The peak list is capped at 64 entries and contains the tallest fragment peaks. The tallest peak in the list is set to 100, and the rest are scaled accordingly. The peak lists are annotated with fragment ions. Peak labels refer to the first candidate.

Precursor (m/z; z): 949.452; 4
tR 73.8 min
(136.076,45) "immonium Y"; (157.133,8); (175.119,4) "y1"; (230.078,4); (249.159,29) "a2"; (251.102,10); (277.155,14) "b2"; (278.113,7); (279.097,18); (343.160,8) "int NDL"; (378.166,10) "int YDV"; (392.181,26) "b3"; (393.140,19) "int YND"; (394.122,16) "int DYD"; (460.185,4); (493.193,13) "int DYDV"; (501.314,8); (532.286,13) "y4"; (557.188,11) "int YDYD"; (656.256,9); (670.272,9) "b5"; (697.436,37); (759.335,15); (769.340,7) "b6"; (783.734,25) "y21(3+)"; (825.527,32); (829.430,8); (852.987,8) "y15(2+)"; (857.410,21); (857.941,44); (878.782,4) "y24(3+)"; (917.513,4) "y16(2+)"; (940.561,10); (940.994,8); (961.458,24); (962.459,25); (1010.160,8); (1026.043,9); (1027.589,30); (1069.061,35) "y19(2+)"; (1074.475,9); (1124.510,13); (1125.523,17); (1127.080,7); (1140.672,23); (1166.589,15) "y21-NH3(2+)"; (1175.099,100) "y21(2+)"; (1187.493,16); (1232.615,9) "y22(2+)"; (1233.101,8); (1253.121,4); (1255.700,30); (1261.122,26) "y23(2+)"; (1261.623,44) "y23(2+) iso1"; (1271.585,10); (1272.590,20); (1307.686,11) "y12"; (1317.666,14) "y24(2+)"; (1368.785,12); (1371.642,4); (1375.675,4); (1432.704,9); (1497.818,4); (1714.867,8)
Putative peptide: IYDYDVYNDLGDPDSSEELKRPVLGGSQHPYPR
Conf.: fairly high, 90%
Modified residues: none
Chemical formula: C168H248N44O57
Explained intensity: 49%
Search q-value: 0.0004
Species: Cajanus cajan
Measured neutral mass: 3793.779 Da
Residues the ladder does not order: I1-Y2, Y4-D5, Y7-D9, P13-D14, S15-E17, L19-R21, P22-H29, P30-P32
Looks chimeric with: AIGC[+57.0215]ELDLSDKPVGLGVR, charge 2, m/z 950.00; its peaks: y5 501.314, y7 697.436, b7 759.335, y8 825.527, y9 940.561, y10 1027.589, b10 1074.475, y11 1140.672, y12 1255.700, y13 1368.785, y14 1497.818

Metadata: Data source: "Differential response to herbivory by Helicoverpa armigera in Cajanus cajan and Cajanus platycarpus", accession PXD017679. Organism(s): Cajanus cajan. Sample details: material: leaf. Peptides were generated by digestion with trypsin. Spectra were acquired on Q Exactive HF.